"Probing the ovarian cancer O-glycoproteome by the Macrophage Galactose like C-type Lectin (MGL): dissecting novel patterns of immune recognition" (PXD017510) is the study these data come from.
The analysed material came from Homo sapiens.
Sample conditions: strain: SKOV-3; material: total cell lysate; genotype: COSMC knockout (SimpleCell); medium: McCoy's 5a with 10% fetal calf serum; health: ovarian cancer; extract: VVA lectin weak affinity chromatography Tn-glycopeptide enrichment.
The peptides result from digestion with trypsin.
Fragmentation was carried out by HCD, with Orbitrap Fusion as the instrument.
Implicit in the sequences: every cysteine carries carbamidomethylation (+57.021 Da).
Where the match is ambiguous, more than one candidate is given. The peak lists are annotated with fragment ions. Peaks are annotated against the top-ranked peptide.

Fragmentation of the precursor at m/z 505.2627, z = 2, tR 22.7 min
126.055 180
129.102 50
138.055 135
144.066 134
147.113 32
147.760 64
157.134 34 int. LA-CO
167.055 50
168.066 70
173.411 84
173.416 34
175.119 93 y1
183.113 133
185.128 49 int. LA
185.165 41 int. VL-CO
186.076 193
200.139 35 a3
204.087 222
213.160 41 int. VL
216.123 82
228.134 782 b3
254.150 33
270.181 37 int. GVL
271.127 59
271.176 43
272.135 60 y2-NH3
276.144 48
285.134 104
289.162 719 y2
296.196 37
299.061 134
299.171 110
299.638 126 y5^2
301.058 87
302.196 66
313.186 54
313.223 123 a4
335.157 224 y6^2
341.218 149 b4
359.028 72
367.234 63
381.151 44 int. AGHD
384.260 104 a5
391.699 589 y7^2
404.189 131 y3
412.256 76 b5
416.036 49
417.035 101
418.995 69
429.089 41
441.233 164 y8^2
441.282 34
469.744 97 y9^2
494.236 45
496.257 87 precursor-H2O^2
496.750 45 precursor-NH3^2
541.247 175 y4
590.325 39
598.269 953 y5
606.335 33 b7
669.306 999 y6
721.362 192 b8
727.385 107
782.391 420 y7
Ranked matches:
* AGVLAGHDNR	0.99
Modifications: none | Formula: C41H68N16O14 | Precursor error: +0.7 ppm | Share of listed intensity explained: 70% | Bond coverage: 9 of 9 | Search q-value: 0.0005 | Precursor neutral mass: 1008.511 Da | Residues whose order the peaks leave open: none